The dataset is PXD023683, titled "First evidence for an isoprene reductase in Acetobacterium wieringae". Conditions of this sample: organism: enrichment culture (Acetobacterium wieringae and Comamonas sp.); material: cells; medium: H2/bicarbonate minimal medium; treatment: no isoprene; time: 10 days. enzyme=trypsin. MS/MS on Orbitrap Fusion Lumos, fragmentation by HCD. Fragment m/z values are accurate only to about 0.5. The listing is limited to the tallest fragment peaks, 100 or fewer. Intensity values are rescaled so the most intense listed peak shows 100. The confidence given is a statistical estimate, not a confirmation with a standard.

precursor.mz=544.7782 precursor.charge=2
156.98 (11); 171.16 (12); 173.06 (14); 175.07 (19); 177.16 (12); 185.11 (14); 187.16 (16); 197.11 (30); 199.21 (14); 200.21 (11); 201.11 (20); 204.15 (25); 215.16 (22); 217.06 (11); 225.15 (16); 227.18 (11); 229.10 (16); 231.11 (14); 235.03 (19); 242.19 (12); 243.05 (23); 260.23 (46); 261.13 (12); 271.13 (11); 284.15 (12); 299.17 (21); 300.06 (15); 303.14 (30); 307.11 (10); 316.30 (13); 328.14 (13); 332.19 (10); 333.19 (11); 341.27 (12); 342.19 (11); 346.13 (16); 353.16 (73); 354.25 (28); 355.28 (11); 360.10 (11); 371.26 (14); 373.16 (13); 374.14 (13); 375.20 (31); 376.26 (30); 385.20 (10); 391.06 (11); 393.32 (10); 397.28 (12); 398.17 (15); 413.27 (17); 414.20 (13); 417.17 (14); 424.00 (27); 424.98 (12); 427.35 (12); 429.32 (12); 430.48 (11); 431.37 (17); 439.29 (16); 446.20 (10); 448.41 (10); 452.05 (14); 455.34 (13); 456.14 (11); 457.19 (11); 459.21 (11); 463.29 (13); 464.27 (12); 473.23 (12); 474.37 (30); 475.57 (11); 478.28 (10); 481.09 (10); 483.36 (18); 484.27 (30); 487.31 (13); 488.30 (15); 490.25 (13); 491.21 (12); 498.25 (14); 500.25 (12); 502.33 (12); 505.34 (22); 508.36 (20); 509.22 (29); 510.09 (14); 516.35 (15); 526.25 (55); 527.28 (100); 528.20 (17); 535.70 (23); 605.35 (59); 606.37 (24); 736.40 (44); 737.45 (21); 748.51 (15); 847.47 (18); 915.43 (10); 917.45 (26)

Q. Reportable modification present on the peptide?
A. Yes. Reportable: cyclisation to pyroglutamate on the N-terminus.

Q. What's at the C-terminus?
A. It is lysine (K).

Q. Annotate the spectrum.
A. 260.23 = y2 +LK, 375.20 = y3 +D, 474.37 = y4 +V, 605.35 = y5 +M, 736.40 = y6 +M, 225.15 = b2 +(-17.03)-QL, 353.16 = b3 +Q, 484.27 = b4 +M, 242.19 = y2-H2O, 847.47 = y7-NH3, 197.11 = a2, 535.70 = precursor-H2O 2+, 475.57 = y4 isotope, 606.37 = y5 isotope, 737.45 = y6 isotope

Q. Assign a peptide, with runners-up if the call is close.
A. (-17.03)-QLQMMVDLK
Posterior probability: 99%

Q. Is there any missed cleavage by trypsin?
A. None.